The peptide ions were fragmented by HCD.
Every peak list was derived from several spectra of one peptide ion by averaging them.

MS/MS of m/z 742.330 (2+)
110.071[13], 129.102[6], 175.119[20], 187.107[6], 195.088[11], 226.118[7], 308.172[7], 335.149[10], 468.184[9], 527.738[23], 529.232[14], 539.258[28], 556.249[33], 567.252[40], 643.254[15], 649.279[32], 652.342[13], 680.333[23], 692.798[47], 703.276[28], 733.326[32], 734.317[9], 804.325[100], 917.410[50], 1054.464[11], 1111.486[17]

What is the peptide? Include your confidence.
VSGEGHITC(+71.04)GHC(+57.02)R
Probability: 0.99

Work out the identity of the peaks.
110.07 [immonium H], 175.12 [y1], 187.11 [b2], 195.09 [internal GH], 226.12 [b3-18], 308.17 [internal GHI], 335.15 [y2], 527.74 [y8^2+], 529.23 [y4], 539.26 [a6], 556.25 [y9^2+], 567.25 [b6], 649.28 [y11^2+], 652.34 [a7], 680.33 [b7], 692.80 [y12^2+], 703.28 [y5], 733.33 [precursor-18^2+], 804.33 [y6], 917.41 [y7], 1054.46 [y8], 1111.49 [y9]

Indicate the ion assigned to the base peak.
That peak, m/z 804.325, is y6: the last 6 residues (TCGHCR), charge 1+.

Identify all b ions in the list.
b2, b6 and b7.